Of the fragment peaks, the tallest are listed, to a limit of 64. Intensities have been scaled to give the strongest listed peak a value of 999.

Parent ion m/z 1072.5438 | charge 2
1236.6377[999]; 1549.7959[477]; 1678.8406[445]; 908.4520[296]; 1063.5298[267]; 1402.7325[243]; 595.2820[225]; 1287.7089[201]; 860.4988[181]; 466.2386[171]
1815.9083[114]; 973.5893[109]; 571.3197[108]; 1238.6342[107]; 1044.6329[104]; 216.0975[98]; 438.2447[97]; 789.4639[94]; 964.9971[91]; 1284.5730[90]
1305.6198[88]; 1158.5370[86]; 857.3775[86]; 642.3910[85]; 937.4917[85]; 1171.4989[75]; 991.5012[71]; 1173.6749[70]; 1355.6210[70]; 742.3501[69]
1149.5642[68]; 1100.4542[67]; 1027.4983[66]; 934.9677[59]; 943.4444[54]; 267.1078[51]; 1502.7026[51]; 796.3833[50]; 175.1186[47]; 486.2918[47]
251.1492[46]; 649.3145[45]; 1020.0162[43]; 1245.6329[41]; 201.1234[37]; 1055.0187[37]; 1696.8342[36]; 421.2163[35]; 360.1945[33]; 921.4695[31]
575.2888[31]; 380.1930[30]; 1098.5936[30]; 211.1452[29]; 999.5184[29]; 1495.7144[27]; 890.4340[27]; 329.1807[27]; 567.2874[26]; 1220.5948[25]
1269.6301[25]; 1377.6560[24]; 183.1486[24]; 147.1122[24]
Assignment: TNLHEFDNEALAFRPILGS
Match confidence: high
Alternatives: -
Modified residues: none
Error: +1.5 ppm
Explained intensity: 64%
Bond coverage: 16 of 18
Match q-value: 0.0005
Protein's organism: Arabidopsis thaliana
Neutral mass: 2143.073 Da
Order not fixed by the main ion series: T1-N2, P15-I16
Fragment ions:
1236.6377[999] <?>; 1549.7959[477] <y14>; 1678.8406[445] <y15>; 908.4520[296] <y16^2>; 1063.5298[267] <precursor-H2O^2>; 1402.7325[243] <y13>; 595.2820[225] <b5>; 1287.7089[201] <y12>; 860.4988[181] <y8>; 466.2386[171] <b4>
1815.9083[114] <y16>; 973.5893[109] <y9>; 571.3197[108] <?>; 1238.6342[107] <?>; 1044.6329[104] <?>; 216.0975[98] <b2>; 438.2447[97] <a4>; 789.4639[94] <y7>; 964.9971[91] <y17^2>; 1284.5730[90] <b11>
1305.6198[88] <?>; 1158.5370[86] <?>; 857.3775[86] <b7>; 642.3910[85] <y6>; 937.4917[85] <?>; 1171.4989[75] <b10>; 991.5012[71] <b17^2>; 1173.6749[70] <y11>; 1355.6210[70] <b12>; 742.3501[69] <b6>
1149.5642[68] <?>; 1100.4542[67] <b9>; 1027.4983[66] <?>; 934.9677[59] <b16^2>; 943.4444[54] <?>; 267.1078[51] <int(HE)>; 1502.7026[51] <b13>; 796.3833[50] <?>; 175.1186[47] <?>; 486.2918[47] <y5>
251.1492[46] <int(LH)>; 649.3145[45] <?>; 1020.0162[43] <b18^2>; 1245.6329[41] <?>; 201.1234[37] <?>; 1055.0187[37] <?>; 1696.8342[36] <?>; 421.2163[35] <?>; 360.1945[33] <?>; 921.4695[31] <?>
575.2888[31] <?>; 380.1930[30] <int(LHE)>; 1098.5936[30] <?>; 211.1452[29] <int(PI)>; 999.5184[29] <?>; 1495.7144[27] <?>; 890.4340[27] <?>; 329.1807[27] <b3>; 567.2874[26] <a5>; 1220.5948[25] <?>
1269.6301[25] <?>; 1377.6560[24] <?>; 183.1486[24] <int(PI-CO)>; 147.1122[24] <?>

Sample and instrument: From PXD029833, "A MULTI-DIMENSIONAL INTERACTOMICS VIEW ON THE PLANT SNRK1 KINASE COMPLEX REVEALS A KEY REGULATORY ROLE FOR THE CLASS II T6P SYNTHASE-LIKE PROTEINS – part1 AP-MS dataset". The origin of the sample is Arabidopsis thaliana. For digestion, trypsin was used.